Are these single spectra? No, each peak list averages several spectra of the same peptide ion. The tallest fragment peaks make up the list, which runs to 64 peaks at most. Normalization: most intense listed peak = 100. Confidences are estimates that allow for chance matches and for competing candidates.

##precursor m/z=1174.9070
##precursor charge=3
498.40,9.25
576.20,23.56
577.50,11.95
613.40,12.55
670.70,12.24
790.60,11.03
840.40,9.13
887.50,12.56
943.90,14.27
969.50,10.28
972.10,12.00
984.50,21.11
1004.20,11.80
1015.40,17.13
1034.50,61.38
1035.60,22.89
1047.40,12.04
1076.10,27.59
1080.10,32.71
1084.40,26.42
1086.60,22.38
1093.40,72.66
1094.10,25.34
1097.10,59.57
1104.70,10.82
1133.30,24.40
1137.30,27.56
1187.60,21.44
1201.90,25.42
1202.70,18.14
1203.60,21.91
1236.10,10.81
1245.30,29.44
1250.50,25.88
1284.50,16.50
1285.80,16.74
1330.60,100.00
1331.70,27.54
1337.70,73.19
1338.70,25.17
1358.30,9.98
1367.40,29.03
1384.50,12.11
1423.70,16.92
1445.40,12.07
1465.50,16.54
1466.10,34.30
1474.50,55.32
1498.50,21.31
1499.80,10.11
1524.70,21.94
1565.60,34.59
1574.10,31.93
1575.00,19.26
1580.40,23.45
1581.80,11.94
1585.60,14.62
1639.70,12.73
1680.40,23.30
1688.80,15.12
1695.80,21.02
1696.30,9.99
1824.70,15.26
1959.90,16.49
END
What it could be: {"TVLIYNHFDVQPASLEDGWSTDPFTLTVDNK": 0.99}
Formula: C160H236N38O52
Cleavages seen: 14 of 30
Species: Schizosaccharomyces pombe
Ions assigned:
mz,ion
576.20,y5
1034.50,y9
1250.50,y11
1337.70,y12
1695.80,y15
1824.70,y16
969.50,y17²⁺
1097.10,y20²⁺
1330.60,b11
1585.60,b14
972.10,b17²⁺
1093.40,b19²⁺
1137.30,b20²⁺
1187.60,b21²⁺
1245.30,b22²⁺
1367.40,b24²⁺
1474.50,b26²⁺
1524.70,b27²⁺
1574.10,b28²⁺
1688.80,b30²⁺
1084.40,b19-H2O²⁺
1236.10,b22-H2O²⁺
1284.50,b23-H2O²⁺
1358.30,b24-H2O²⁺
1565.60,b28-H2O²⁺ or b28-NH3²⁺
1035.60,y9 iso1
1331.70,b11 iso1
1338.70,y12 iso1

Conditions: Organism(s): Schizosaccharomyces pombe. Fragmentation was carried out by CID. Fragment masses are of low resolution, good to about 0.5 m/z.